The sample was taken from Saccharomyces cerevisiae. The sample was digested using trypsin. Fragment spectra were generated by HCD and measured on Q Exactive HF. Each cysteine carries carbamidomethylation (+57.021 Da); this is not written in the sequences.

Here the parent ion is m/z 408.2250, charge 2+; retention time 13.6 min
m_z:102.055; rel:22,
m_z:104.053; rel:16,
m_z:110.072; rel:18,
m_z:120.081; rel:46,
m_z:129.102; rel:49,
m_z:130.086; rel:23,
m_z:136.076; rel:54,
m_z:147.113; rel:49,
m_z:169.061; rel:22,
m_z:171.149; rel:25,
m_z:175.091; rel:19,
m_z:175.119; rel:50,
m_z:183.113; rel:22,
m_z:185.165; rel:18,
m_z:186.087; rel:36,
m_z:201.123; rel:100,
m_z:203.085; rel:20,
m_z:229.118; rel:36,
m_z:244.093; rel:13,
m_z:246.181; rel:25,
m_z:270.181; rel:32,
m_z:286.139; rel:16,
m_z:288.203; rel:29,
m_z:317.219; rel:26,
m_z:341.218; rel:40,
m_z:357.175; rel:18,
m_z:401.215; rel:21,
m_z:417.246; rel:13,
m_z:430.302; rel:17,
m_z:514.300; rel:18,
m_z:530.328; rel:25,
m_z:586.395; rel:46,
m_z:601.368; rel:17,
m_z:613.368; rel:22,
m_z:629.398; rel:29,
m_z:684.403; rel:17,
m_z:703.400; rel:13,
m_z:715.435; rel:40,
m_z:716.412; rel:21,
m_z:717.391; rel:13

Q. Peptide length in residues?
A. Length: 7 residues.

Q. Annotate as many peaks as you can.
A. 102.06 is immonium E; 104.05 is immonium M; 175.09 is a2; 175.12 is y1; 203.09 is b2; 401.22 is y3; 514.30 is y4; 613.37 is y5; 684.40 is y6

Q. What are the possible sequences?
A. MAVLPER
Estimated confidence: 99%